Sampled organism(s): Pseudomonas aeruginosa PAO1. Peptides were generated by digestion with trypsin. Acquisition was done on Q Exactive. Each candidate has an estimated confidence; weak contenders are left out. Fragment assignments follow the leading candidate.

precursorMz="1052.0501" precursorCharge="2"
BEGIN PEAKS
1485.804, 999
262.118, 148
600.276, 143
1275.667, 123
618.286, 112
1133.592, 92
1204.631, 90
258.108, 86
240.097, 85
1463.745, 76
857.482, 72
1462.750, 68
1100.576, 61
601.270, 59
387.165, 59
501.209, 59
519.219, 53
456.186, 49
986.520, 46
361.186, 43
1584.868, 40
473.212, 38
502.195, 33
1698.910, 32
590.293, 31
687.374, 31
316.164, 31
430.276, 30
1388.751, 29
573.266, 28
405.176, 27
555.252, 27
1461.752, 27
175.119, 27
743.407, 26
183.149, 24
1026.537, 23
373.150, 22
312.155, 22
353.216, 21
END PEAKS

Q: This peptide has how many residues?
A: 19 residues.

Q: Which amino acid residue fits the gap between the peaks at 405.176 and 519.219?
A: Measured gap 114.043 versus residue mass 114.043: a match to asparagine (N).

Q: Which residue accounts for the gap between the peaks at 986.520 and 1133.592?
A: The gap equals 147.072 and corresponds to phenylalanine (F), which has a residue mass of 147.068.

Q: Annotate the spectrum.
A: 175.119 y1 +R | 430.276 y4 +ALA | 687.374 y6 +QE | 857.482 y8 +GI | 986.520 y9 +E | 1133.592 y10 +F | 1204.631 y11 +A | 1275.667 y12 +A | 1388.751 y13 +I | 1485.804 y14 +P | 743.407 y14^2 | 1584.868 y15 +V | 1698.910 y16 +N | 258.108 b2 +EQ | 405.176 b3 +F | 519.219 b4 +N | 618.286 b5 +V | 240.097 b2-H2O | 387.165 b3-H2O | 501.209 b4-H2O | 502.195 b4-NH3 | 600.276 b5-H2O | 590.293 a5 | 262.118 internal-FN | 353.216 internal-PIAA | 361.186 internal-FNV

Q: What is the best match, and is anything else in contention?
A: EQFNVPIAAFEGIQEALAR
Confidence in the match: firm

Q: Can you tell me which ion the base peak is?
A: m/z 1485.804 is identified as y14, representing the last 14 residues (PIAAFEGIQEALAR), charge 1+.

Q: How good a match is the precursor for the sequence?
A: Using the theoretical m/z of 1052.0471, one obtains an error of +2.8 ppm.